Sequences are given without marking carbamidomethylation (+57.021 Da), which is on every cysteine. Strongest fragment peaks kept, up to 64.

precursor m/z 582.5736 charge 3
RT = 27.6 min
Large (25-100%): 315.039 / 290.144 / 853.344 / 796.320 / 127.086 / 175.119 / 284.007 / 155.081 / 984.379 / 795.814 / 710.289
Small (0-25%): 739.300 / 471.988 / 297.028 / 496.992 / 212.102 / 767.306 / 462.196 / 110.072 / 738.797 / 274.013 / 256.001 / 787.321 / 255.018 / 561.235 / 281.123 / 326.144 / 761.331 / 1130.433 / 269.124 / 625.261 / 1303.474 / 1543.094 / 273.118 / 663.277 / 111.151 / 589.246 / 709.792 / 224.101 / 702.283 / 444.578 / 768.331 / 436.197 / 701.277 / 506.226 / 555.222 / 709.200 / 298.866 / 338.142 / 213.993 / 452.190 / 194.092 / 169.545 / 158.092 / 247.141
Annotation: 175.119 (y1 +R); 290.144 (y2 +D); 462.196 (y4 +GD); 625.261 (y5 +Y); 739.300 (y6 +N); 796.320 (y7 +G); 853.344 (y8 +G); 984.379 (y9 +M); 710.289 (y14^2); 738.797 (y15^2 +G); 767.306 (y16^2 +G); 795.814 (y17^2 +G); 155.081 (b2 +GP); 212.102 (b3 +G); 269.124 (b4 +G); 326.144 (b5 +G); 761.331 (b10); 158.092 (y1-17); 273.118 (y2-17); 701.277 (y14-18^2); 194.092 (b3-18); 127.086 (a2); 110.072 (H immonium)
Interpretation: GPGGGPGGSHMGGNYGDDR at M+1 (highly likely, 90%)
Elemental formula: C69H101N25O27S; Share of listed intensity explained: 62%; Cleavages seen: 12 of 18; Protein: RNA-binding protein FUS (FUS, P35637); Location: 454-472; Protein's organism: Homo sapiens

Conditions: The sample material stems from Homo sapiens. Frag. method: HCD.